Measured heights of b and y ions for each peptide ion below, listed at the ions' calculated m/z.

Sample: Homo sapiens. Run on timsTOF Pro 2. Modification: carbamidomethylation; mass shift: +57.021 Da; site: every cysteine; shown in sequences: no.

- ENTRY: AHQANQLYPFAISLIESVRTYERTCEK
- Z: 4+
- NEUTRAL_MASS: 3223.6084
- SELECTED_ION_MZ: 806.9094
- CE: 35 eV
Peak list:
325.654 : 85 [b6^2+]
408.199 : 67 [b4]
463.728 : 75 [b8^2+]
621.307 : 64 [b11^2+]
621.798 : 100 [y9^2+]
650.300 : 11 [b6]
721.365 : 85 [b13^2+]
763.385 : 81 [b7]
779.370 : 14 [y12^2+]
835.912 : 81 [y13^2+]
926.448 : 44 [b8]
935.970 : 60 [y15^2+]
992.020 : 62 [b18^2+]
992.512 : 25 [y16^2+]
1028.031 : 58 [y17^2+]
1150.091 : 75 [y19^2+]
1231.623 : 37 [y20^2+]
1242.590 : 51 [y9]

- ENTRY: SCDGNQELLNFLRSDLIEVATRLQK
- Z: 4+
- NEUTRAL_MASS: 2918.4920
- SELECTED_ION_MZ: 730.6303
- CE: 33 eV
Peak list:
248.070 : 64 [b2]
363.097 : 33 [b3]
408.259 : 73 [y7^2+]
420.118 : 33 [b4]
472.780 : 55 [y8^2+]
534.161 : 47 [b5]
645.404 : 67 [y5]
662.220 : 50 [b6]
686.893 : 47 [y12^2+]
716.441 : 100 [y6]
791.262 : 20 [b7]
815.510 : 41 [y7]
875.397 : 40 [b15^2+]
944.552 : 73 [y8]
952.042 : 40 [y16^2+]
1008.584 : 41 [y17^2+]
1053.002 : 36 [b18^2+]
1057.636 : 27 [y9]
1065.126 : 36 [y18^2+]
1102.536 : 58 [b19^2+]
1129.647 : 55 [y19^2+]
1170.720 : 27 [y10]

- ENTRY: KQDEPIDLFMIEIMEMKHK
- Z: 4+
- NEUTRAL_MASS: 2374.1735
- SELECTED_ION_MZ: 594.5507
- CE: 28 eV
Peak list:
284.172 : 17 [y2]
299.645 : 18 [b5^2+]
356.187 : 15 [b6^2+]
372.188 : 6 [b3]
402.199 : 14 [y6^2+]
412.267 : 14 [y3]
413.701 : 17 [b7^2+]
458.741 : 5 [y7^2+]
470.243 : 28 [b8^2+]
501.230 : 100 [b4]
523.262 : 33 [y8^2+]
543.307 : 10 [y4]
543.777 : 14 [b9^2+]
579.804 : 48 [y9^2+]
598.283 : 37 [b5]
609.297 : 14 [b10^2+]
645.324 : 49 [y10^2+]
672.350 : 28 [y5]
711.367 : 45 [b6]
718.859 : 49 [y11^2+]
730.361 : 21 [b12^2+]
775.401 : 29 [y12^2+]
803.390 : 33 [y6]
826.394 : 68 [b7]
832.914 : 46 [y13^2+]
889.456 : 13 [y14^2+]
916.474 : 14 [y7]
939.478 : 29 [b8]
1045.517 : 16 [y8]
1046.512 : 12 [b17^2+]
1086.547 : 5 [b9]
1158.601 : 16 [y9]
1289.641 : 10 [y10]
1330.671 : 10 [b11]
1436.710 : 4 [y11]
1664.821 : 9 [y13]

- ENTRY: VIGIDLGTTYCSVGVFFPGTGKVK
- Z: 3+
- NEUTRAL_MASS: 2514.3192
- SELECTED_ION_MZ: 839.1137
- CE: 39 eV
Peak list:
270.181 : 35 [b3]
498.292 : 67 [b5]
589.367 : 35 [y6]
611.376 : 31 [b6]
686.420 : 61 [y7]
823.424 : 47 [y15^2+]
833.488 : 42 [y8]
873.948 : 100 [y16^2+]
924.472 : 56 [y17^2+]
952.982 : 26 [y18^2+]
980.556 : 45 [y9]
1009.524 : 47 [y19^2+]
1067.038 : 52 [y20^2+]
1079.625 : 31 [y10]
1123.580 : 49 [y21^2+]
1136.646 : 11 [y11]
1152.091 : 48 [y22^2+]
1208.633 : 20 [y23^2+]
1235.715 : 25 [y12]
1436.709 : 5 [b14]
1535.777 : 37 [b15]

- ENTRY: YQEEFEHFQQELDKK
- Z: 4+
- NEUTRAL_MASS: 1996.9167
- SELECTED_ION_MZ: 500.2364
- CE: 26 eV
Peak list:
275.208 : 54 [y2]
292.129 : 56 [b2]
390.235 : 42 [y3]
503.319 : 100 [y4]
518.277 : 64 [y8^2+]
550.214 : 54 [b4]
586.807 : 56 [y9^2+]
632.361 : 91 [y5]
651.328 : 55 [y10^2+]
724.862 : 41 [y11^2+]
760.420 : 32 [y6]
789.383 : 51 [y12^2+]
888.479 : 36 [y7]
1035.547 : 63 [y8]
1110.453 : 38 [b8]
1172.606 : 15 [y9]

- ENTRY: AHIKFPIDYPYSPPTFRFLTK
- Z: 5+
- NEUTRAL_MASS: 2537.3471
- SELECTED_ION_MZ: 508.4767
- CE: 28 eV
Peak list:
361.245 : 41 [y3]
461.761 : 56 [b8^2+]
505.295 : 76 [y8^2+]
543.293 : 100 [b9^2+]
591.819 : 52 [b10^2+]
597.338 : 19 [y10^2+]
597.351 : 44 [b5]
664.414 : 48 [y5]
811.482 : 46 [y6]
912.530 : 31 [y7]
922.515 : 44 [b8]
1009.583 : 35 [y8]

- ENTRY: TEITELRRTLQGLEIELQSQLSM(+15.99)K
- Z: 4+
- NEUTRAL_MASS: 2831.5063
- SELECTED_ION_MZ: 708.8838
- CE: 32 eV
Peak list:
381.180 : 41 [y3]
419.210 : 41 [y7^2+]
475.752 : 66 [y8^2+]
494.264 : 68 [y4]
622.323 : 24 [y5]
699.889 : 24 [b12^2+]
709.355 : 50 [y6]
756.431 : 31 [b13^2+]
820.952 : 47 [b14^2+]
837.413 : 56 [y7]
877.494 : 53 [b15^2+]
942.015 : 100 [b16^2+]
950.498 : 19 [y8]
995.536 : 32 [y17^2+]
998.557 : 52 [b17^2+]
999.558 : 22 [b8]
1062.587 : 37 [b18^2+]
1079.540 : 22 [y9]
1106.103 : 47 [b19^2+]